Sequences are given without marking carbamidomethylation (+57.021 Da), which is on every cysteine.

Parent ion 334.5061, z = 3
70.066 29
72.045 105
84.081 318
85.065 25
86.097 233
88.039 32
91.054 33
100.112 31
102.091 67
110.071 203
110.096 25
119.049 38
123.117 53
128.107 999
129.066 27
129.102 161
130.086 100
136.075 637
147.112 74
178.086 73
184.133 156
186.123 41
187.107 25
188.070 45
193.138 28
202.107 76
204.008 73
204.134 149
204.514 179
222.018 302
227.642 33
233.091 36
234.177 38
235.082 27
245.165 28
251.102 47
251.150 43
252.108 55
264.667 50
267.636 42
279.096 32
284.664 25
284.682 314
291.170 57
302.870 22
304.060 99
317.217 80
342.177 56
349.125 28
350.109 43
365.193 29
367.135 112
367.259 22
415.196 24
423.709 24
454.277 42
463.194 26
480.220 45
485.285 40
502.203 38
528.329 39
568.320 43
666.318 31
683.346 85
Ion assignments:
84.08 → imm K-NH3
86.10 → imm L/I
88.04 → imm D
110.07 → imm H
128.11 → a1
129.10 → y1-H2O
130.09 → y1-NH3
136.08 → imm Y
147.11 → y1
186.12 → y2-H2O
187.11 → y2-NH3
204.13 → y2
227.64 → y4++
251.10 → YD-CO internal
251.15 → HL internal
252.11 → NH internal
279.10 → YD internal
284.66 → y5++
291.17 → a2
317.22 → y3
342.18 → y6++
365.19 → NHL internal
367.14 → DNH internal
415.20 → y7-NH3++
423.71 → y7++
454.28 → y4
480.22 → DNHL internal
568.32 → y5
666.32 → y6-NH3
683.35 → y6
Assignment: [+42.0106]-LYDNHLGK (strong, 90%)
Modified residues: acetylation on the N-terminus | Chemical formula: C45H68N12O14 | Error: -1.3 ppm | Matched intensity: 63% | Order not shown by the fragments: none

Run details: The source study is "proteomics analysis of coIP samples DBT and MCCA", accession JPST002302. Sample origin: Mus musculus. Proteolysis: trypsin. Which instrument and fragmentation? Q Exactive and HCD.